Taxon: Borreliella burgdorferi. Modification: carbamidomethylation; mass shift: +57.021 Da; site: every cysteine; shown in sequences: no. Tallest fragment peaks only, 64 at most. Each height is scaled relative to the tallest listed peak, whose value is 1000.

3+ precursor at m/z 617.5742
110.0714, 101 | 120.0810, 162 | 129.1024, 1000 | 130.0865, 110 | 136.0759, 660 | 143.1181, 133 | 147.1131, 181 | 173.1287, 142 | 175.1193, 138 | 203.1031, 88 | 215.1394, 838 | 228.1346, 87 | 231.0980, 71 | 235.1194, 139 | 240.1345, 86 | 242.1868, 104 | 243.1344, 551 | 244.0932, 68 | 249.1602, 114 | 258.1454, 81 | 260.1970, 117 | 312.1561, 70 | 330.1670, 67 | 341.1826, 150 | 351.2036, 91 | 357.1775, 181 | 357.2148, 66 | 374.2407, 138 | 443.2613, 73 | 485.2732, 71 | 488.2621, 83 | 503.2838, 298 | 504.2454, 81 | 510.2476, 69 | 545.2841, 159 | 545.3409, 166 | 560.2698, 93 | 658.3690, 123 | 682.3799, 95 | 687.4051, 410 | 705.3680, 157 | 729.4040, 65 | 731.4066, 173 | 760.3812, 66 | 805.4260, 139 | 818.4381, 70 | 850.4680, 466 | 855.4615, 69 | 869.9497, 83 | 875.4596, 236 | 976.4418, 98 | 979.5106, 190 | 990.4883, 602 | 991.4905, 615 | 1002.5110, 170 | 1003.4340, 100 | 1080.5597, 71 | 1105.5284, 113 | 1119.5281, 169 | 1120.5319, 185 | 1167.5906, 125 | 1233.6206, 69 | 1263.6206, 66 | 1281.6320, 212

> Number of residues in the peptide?
14 residues in total.

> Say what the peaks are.
y1 +K 147.1131; y2 +L 260.1970; y3 +N 374.2407; y4 +E 503.2838; y6 +AI 687.4051; y7 +Y 850.4680; y8 +E 979.5106; y1-H2O 129.1024; y1-NH3 130.0865; y2-H2O 242.1868; y3-NH3 357.2148; y4-H2O 485.2732; internal IEN 357.1775; Y immonium 136.0759

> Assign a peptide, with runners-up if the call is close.
S[+79.9663]IKDS[+79.9663]T[+79.9663]EYAIENLK (85%); SIKDS[+79.9663]T[+79.9663]EY[+79.9663]AIENLK (5%); S[+79.9663]IKDST[+79.9663]EY[+79.9663]AIENLK (5%)
These differ only in where the modification sits.

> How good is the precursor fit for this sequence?
The calculated m/z is 617.5802, so the error is -9.8 ppm.

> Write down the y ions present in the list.
y1, y2, y3, y4, y6, y7 and y8.

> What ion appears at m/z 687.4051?
Identity of m/z 687.4051: y6 - the last 6 residues (AIENLK), charge 1+.